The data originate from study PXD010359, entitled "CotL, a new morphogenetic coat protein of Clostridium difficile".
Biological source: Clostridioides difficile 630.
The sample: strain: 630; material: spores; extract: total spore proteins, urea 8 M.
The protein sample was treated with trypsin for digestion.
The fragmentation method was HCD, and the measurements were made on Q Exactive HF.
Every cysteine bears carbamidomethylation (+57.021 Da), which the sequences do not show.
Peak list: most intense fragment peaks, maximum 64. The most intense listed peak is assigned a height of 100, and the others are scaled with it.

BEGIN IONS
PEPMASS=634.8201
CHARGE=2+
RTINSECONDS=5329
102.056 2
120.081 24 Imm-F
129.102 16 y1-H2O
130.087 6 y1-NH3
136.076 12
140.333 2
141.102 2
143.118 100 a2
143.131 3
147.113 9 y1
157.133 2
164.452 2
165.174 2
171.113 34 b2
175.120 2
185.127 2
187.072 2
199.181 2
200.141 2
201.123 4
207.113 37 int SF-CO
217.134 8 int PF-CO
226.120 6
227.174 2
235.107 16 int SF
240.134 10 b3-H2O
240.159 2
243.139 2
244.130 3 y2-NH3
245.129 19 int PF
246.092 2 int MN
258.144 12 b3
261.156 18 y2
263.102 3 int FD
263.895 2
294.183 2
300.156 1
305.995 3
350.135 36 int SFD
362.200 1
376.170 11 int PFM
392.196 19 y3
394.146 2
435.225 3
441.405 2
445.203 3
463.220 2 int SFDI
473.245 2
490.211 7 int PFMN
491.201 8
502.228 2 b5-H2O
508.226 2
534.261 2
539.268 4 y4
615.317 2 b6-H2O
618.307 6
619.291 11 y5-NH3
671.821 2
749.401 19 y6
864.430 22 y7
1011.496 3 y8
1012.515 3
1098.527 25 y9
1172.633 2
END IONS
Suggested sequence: AVSFDIPFMNK
Confidence: 99%
Modified residues: none | Mass error: -1.1 ppm | Share of listed intensity explained: 83% | Bonds covered: 8 of 10 | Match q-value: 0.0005 | Source protein: Aspartate--ammonia ligase (asnA, Q183C9) | Residues: 63-73 | Species: Clostridioides difficile